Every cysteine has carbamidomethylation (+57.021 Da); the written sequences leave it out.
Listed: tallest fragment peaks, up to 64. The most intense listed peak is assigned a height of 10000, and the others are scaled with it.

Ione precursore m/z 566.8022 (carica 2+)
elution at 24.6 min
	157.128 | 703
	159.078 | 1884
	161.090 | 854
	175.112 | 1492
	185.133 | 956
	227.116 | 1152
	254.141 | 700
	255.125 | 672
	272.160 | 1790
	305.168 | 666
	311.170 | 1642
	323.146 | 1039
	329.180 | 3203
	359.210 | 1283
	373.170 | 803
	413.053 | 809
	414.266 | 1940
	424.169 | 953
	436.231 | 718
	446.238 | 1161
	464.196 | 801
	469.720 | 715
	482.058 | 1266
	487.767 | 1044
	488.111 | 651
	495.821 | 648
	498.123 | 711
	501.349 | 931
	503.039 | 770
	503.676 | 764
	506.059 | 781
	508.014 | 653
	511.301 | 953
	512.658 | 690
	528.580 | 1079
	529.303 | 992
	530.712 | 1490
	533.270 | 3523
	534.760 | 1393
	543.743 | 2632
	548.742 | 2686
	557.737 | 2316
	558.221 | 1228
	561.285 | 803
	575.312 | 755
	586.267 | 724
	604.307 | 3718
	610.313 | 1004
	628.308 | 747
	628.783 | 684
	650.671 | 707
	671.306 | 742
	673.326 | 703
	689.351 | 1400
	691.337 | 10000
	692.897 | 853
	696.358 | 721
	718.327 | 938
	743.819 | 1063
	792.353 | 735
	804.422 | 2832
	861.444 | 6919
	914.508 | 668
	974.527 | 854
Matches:
1. SALGLSASSSPR (high, 99%)
Molecular formula: C46H81N15O18 | Calculated mass: 1131.5884 Da | Error: +1.3 ppm | Matched intensity: 46% | Cleavages seen: 9 of 11 | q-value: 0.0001 | Source protein: Uncharacterized protein (TGME49_268990, S8G972) | Residues: 65-76 | Taxon: Toxoplasma gondii | Neutral mass: 1131.590 Da | Stretches of unproven order: S1-A2, P11-R12
Matched peaks: 159.078 b2, 272.160 b3, 311.170 b4-H2O, 329.180 b4, 359.210 y3, 446.238 y4, 487.767 y10^2, 529.303 b6, 533.270 y5, 604.307 y6, 673.326 y7-H2O, 691.337 y7, 804.422 y8, 861.444 b10, 974.527 y10

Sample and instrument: The sample material stems from Toxoplasma gondii ME49. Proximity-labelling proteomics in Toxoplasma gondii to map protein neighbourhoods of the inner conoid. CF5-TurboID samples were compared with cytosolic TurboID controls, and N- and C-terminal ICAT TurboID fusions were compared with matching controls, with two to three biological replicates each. The protease here was trypsin.